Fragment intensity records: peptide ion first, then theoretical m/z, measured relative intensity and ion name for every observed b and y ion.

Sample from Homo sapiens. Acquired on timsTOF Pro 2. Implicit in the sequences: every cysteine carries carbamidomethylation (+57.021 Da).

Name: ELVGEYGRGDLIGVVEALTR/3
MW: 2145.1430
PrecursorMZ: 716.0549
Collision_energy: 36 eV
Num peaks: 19
342.202 10 b3
389.251 39 y3
399.224 37 b4
460.288 30 y4
528.266 39 b5
589.330 66 y5
688.399 23 y6
699.907 56 y13^2
728.418 56 y14^2
787.467 15 y7
809.949 10 y15^2
844.489 49 y8
902.981 19 y17^2
952.515 100 y18^2
957.573 21 y9
961.474 50 b9
1076.501 34 b10
1189.585 10 b11
1302.669 30 b12

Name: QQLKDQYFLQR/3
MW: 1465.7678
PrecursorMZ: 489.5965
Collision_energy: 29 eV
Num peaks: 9
257.124 14 b2
303.178 33 y2
371.198 33 b6^2
416.262 50 y3
549.291 30 y8^2
563.330 100 y4
613.330 20 b5
726.393 6 y5
854.452 23 y6

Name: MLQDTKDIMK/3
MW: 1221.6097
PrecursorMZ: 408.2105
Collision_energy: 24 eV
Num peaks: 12
278.153 44 y2
373.190 59 b3
391.237 45 y3
425.721 70 y7^2
489.750 59 y8^2
506.264 76 y4
546.292 41 y9^2
634.359 100 y5
735.407 30 y6
850.434 32 y7
945.471 47 b8
978.492 32 y8

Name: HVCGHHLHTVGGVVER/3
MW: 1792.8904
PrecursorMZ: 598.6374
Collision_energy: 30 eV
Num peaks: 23
237.135 78 b2
304.162 54 y2
364.656 31 b6^2
454.187 96 b4
477.262 64 y9^2
489.727 77 b8^2
502.298 58 y4
533.804 60 y10^2
540.251 67 b9^2
559.320 32 y5
589.785 98 b10^2
591.246 25 b5
616.341 12 y6
646.807 100 b12^2
699.373 58 y13^2
715.410 69 y7
728.305 53 b6
745.875 30 b14^2
779.389 56 y14^2
816.457 58 y8
841.389 12 b7
953.516 53 y9
1066.600 58 y10

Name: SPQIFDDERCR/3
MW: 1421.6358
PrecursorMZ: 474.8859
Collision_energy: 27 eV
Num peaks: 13
246.129 23 y3^2
310.650 29 y4^2
335.150 15 y2
368.164 27 y5^2
425.677 24 y6^2
491.251 14 y3
499.211 100 y7^2
555.753 32 y8^2
619.783 17 y9^2
620.293 16 y4
624.769 18 b10^2
668.309 4 y10^2
735.320 12 y5

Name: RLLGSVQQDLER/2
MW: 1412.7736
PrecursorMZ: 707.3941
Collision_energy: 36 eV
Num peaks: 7
417.246 95 y3
626.398 59 b6
754.457 70 b7
882.516 57 b8
997.543 62 b9
1031.512 100 y9
1239.669 62 b11

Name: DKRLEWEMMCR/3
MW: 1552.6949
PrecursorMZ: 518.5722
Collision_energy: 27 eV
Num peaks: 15
299.119 44 y4^2
321.682 66 b5^2
335.150 44 y2
400.230 40 b3
414.722 39 b6^2
466.190 59 y3
479.243 73 b7^2
597.231 100 y4
642.357 41 b5
655.794 72 y9^2
726.273 55 y5
828.436 9 b6
912.352 9 y6
957.479 22 b7
1088.519 62 b8